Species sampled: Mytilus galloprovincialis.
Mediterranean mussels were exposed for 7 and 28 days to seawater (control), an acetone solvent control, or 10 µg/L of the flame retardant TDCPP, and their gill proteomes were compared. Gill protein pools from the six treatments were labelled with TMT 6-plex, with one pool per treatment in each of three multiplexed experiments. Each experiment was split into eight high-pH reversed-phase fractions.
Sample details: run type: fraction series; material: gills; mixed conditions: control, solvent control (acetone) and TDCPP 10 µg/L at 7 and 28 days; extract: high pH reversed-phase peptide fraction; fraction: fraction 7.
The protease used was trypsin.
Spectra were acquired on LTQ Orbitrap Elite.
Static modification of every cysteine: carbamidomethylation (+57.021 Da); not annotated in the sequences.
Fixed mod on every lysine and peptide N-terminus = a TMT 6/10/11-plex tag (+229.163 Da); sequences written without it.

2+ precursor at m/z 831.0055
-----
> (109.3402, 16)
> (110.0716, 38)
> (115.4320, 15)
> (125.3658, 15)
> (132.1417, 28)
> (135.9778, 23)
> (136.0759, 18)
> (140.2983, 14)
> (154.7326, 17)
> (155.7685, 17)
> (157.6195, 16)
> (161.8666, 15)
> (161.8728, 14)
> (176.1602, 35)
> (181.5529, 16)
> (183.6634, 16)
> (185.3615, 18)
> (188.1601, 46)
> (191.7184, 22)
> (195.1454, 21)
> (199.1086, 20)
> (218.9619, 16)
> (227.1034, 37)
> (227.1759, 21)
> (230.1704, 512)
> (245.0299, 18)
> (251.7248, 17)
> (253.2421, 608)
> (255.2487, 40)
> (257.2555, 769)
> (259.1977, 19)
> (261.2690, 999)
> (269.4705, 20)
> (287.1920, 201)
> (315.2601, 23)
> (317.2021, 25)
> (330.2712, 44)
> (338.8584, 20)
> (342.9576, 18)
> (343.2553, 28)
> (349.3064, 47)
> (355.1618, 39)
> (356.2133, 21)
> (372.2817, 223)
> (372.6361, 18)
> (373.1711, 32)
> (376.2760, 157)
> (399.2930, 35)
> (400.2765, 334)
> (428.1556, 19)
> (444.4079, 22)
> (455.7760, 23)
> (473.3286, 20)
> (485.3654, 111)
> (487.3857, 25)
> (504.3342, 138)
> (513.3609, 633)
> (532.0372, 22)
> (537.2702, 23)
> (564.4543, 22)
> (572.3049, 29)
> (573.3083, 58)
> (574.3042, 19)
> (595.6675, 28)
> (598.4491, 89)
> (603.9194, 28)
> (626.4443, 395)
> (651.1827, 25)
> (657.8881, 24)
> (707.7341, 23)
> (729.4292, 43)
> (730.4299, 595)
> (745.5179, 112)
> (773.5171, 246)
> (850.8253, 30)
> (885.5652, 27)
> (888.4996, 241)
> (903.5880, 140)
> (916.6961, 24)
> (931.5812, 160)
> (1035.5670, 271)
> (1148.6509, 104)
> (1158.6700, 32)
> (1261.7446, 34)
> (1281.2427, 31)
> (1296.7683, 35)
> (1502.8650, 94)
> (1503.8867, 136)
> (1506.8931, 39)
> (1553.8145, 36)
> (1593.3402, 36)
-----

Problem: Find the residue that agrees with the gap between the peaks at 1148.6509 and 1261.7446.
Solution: With a residue mass of 113.0841, leucine or isoleucine (L/I) matches the gap of 113.0937.

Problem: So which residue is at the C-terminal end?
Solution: Lysine, symbol K.

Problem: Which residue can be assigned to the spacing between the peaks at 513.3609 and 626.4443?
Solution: It works out to 113.0834, which fits leucine or isoleucine (L/I) (residue mass 113.0841).

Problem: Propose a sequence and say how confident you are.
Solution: GILLFGTPEQK
ID confidence: firm, 99%

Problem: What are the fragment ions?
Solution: 199.1086 is internal-TP, 227.1034 is internal-PE, 227.1759 is internal-IL, 230.1704 is cleaved tag, 259.1977 is a1, 287.1920 is b1, 355.1618 is internal-PEQ, 372.2817 is a2, 376.2760 is y1, 400.2765 is b2, 485.3654 is a3, 504.3342 is y2, 513.3609 is b3, 598.4491 is a4, 626.4443 is b4, 730.4299 is y4, 745.5179 is a5, 773.5171 is b5, 888.4996 is y6, 903.5880 is a7, 931.5812 is b7, 1035.5670 is y7, 1148.6509 is y8, 1261.7446 is y9

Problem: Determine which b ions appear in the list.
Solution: b1, b2, b3, b4, b5 and b7.